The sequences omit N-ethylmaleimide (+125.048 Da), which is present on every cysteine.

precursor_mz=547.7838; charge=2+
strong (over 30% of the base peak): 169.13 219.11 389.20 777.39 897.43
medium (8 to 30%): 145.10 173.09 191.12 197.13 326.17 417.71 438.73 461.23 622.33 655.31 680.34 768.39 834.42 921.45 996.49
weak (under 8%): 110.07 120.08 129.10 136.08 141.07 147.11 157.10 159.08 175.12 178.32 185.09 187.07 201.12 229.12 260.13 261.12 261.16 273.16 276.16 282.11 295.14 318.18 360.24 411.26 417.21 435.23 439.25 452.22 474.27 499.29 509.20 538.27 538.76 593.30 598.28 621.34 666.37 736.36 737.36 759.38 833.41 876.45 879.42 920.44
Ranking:
* FAVPSSAPYR 0.99
Modifications: none; Monoisotopic mass: 1093.5556 Da; Intensity explained: 54%; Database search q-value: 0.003; Termini: one end was not made by the enzyme; Order not shown by the fragments: F1-A2, S6-A7, P8-Y9
Matched peaks:
m/z 175.12: y1
m/z 435.23: y3
m/z 593.30: y5
m/z 680.34: y6
m/z 777.39: y7
m/z 389.20: y7²⁺
m/z 876.45: y8
m/z 438.73: y8²⁺
m/z 219.11: b2
m/z 318.18: b3
m/z 759.38: y7-H2O
m/z 191.12: a2
m/z 141.07: int(SA-H2O)
m/z 157.10: int(PS-CO)
m/z 159.08: int(SA)
m/z 169.13: int(VP-CO)
m/z 185.09: int(PS)
m/z 197.13: int(VP)
m/z 261.12: int(PY)
m/z 120.08: immonium F
m/z 136.08: immonium Y

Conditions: Species in the dataset: Yarrowia lipolytica and Rhodotorula toruloides. The sample: strain: IFO0880; material: cells; method: label-free data-dependent acquisition, Orbitrap Fusion Lumos. Enzymatic digestion was performed using trypsin. The data were collected using HCD fragmentation.